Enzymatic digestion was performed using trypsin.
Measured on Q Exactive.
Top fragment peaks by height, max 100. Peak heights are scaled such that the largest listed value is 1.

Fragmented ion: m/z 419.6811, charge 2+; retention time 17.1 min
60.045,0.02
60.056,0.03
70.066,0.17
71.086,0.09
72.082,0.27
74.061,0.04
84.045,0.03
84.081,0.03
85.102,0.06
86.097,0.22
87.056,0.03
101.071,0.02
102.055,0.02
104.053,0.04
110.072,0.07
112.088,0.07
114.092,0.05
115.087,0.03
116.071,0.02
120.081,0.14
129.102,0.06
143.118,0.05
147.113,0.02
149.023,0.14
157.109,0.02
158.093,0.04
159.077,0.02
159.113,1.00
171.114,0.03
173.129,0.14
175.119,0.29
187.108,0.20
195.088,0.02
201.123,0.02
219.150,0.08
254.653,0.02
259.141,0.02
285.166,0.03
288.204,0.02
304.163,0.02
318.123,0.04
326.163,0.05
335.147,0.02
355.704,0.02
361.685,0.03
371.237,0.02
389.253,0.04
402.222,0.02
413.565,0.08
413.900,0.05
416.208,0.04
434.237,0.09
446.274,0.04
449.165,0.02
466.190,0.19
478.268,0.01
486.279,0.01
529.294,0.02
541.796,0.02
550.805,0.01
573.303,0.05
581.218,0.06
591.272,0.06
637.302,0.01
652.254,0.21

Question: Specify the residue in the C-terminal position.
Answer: That is arginine (R).

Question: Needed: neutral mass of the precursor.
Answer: Take the m/z, subtract 1.00728, multiply what remains by 2, and you get 837.348 Da.

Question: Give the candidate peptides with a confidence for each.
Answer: SVADMC[+57.0215]R
Certainty: 99%

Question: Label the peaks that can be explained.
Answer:
ion	m/z
y1	175.119
y2	335.147
y3	466.190
y4	581.218
y5	652.254
b2	187.108
y1-H2O	157.109
y1-NH3	158.093
y2-NH3	318.123
y3-NH3	449.165
a1	60.045
a2	159.113
VA-CO internal	143.118
VA internal	171.114
imm(V)	72.082
imm(M)	104.053
imm(R-NH3)	112.088

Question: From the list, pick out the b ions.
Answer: b2.

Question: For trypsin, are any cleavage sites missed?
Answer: Zero missed sites.

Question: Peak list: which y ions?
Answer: y1, y2, y3, y4 and y5.

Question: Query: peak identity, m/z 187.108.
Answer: m/z: 187.108 | Ion: b2 | Description: the first 2 residues (SV), charge 1+